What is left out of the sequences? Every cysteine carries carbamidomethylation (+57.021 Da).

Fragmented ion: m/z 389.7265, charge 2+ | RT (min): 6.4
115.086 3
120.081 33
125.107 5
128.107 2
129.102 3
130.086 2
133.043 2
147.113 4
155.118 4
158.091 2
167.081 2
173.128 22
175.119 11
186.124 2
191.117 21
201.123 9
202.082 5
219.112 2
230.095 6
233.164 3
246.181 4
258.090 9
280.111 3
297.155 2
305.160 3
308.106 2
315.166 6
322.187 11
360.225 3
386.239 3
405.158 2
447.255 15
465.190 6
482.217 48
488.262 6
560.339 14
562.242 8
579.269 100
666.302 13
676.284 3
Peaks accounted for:
147.113 y_1+
246.181 y_2+
360.225 y_3+
447.255 y_4+
560.339 y_5+
219.112 b_2+
129.102 y_1-H2O+
130.086 y_1-NH3+
191.117 a_2+
297.155 int(ISN-H2O)
315.166 int(ISN)
120.081 imm(F)
Plausible peptides:
- AFISNVK - 0.99
Mods: none | Formula: C36H59N9O10 | Bonds covered: 5 of 6 | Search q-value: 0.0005 | Neutral mass: 777.438 Da | Order not fixed by the main ion series: A1-F2

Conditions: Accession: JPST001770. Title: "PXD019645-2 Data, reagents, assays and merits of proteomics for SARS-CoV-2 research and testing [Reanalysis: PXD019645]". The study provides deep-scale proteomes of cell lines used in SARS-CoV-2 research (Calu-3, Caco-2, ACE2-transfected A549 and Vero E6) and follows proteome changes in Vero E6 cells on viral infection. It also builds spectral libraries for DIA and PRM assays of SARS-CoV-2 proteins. Proteolysis was carried out with trypsin. Which instrument? Orbitrap Fusion Lumos.